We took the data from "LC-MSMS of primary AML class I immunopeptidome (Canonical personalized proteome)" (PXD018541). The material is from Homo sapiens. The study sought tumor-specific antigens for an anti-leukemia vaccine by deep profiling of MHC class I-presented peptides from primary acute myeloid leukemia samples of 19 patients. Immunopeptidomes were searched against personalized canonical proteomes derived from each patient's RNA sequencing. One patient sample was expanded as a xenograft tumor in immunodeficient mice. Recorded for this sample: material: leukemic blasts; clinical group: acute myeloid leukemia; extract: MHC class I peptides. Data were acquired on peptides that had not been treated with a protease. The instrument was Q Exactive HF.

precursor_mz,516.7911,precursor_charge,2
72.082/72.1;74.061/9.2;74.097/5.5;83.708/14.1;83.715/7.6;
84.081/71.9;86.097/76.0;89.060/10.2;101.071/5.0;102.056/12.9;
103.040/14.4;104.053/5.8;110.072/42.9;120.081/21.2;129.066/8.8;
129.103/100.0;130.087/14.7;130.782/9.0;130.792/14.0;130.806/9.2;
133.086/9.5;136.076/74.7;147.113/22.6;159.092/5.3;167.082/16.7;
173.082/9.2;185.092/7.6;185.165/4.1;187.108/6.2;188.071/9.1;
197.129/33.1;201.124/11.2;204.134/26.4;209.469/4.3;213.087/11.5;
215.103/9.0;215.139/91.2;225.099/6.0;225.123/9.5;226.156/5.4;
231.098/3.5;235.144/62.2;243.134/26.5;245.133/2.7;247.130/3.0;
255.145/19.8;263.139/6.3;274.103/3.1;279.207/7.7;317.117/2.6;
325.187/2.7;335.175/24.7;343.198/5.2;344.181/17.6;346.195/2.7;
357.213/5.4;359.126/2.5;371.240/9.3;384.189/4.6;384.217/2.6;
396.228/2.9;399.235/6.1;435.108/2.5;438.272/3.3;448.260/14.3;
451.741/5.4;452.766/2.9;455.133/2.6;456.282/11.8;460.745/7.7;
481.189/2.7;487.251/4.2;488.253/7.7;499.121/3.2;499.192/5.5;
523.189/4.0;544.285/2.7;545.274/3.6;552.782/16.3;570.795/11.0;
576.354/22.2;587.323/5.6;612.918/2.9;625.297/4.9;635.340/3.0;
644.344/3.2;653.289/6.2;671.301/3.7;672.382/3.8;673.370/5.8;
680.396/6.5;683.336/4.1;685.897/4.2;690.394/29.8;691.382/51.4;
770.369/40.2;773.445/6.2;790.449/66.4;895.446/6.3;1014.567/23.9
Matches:
* EIVDKIMGK, 0.99
Error: -0.8 ppm
Matched intensity: 50%
Bonds covered: 7 of 8
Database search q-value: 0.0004
Source protein: Active breakpoint cluster region-related protein (ABR, Q12979)
Protein positions: 585-593
Neutral mass: 1031.568 Da
Assignments: y1-H2O+ = 129.103, a2+ = 215.139, immonium L/I = 86.097, immonium V = 72.082, immonium K-NH3 = 84.081, y7+ = 790.449, y6+ = 691.382, b2+ = 243.134, y2+ = 204.134, y3+ = 335.175, y1+ = 147.113, y5+ = 576.354, y1-NH3+ = 130.087, y4+ = 448.260, a1+ = 102.056, internal IVDK = 456.282, b2-H2O+ = 225.123, internal DKIM = 488.253, b6-H2O+ = 680.396, y2-NH3+ = 187.108, y6-H2O+ = 673.370, immonium M = 104.053, internal DKI = 357.213, internal VDK = 343.198, y6++ = 346.195